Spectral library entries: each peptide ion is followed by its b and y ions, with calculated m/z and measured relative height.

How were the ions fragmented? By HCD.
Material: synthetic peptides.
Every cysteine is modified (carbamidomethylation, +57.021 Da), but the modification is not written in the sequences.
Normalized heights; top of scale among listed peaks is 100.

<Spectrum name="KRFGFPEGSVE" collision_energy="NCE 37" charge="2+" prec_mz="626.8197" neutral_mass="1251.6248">
<mz>148.060 247.129 285.203 318.684 367.211 431.732 460.243 489.293 503.759 553.293 617.278 636.362 733.414 862.457 919.478 1006.510 1105.579</mz>
<relInt>100 59 13 9 12 17 25 12 50 11 20 95 16 53 47 69 8</relInt>
<annotation>"y1" "y2" "b2" "b5^2" "b6^2" "b7^2" "b8^2" "b4" "b9^2" "b10^2" "y6" "b5" "b6" "b7" "b8" "b9" "b10"</annotation>
</Spectrum>

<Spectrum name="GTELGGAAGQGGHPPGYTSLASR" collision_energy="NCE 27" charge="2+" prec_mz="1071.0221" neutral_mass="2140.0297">
<mz>175.119 634.352 742.866 778.384 813.903 842.400 842.414 870.924 927.466 951.489 991.988 1048.542 1093.502 1185.601 1190.555 1299.644 1484.724</mz>
<relInt>3 4 7 7 6 8 8 12 9 12 3 100 67 6 6 8 9</relInt>
<annotation>"y1" "y6" "y15^2" "y16^2" "y17^2" "b10" "y18^2" "y19^2" "y20^2" "y9" "y21^2" "y10" "b13" "y11" "b14" "y13" "y15"</annotation>
</Spectrum>

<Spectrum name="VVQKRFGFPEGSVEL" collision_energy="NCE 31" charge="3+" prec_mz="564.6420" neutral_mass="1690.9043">
<mz>132.102 199.144 261.145 327.203 481.782 530.309 594.830 611.399 623.341 666.857 716.391 780.912 815.489 962.557 1188.652 1332.706</mz>
<relInt>100 24 11 11 4 2 14 3 16 64 41 51 2 19 3 4</relInt>
<annotation>"y1" "b2" "y2" "b3" "b8^2" "b9^2" "b10^2" "b5" "b11^2" "b12^2" "b13^2" "b14^2" "b7" "b8" "b10" "b12"</annotation>
</Spectrum>

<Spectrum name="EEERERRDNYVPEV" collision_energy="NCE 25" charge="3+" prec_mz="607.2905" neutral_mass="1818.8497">
<mz>118.086 344.182 443.250 493.244 550.758 673.279 689.311 716.868 738.845 851.893</mz>
<relInt>12 73 3 14 15 2 7 5 100 42</relInt>
<annotation>"y1" "y3" "y4" "b7^2" "b8^2" "b5" "b10^2" "y11^2" "b11^2" "b13^2"</annotation>
</Spectrum>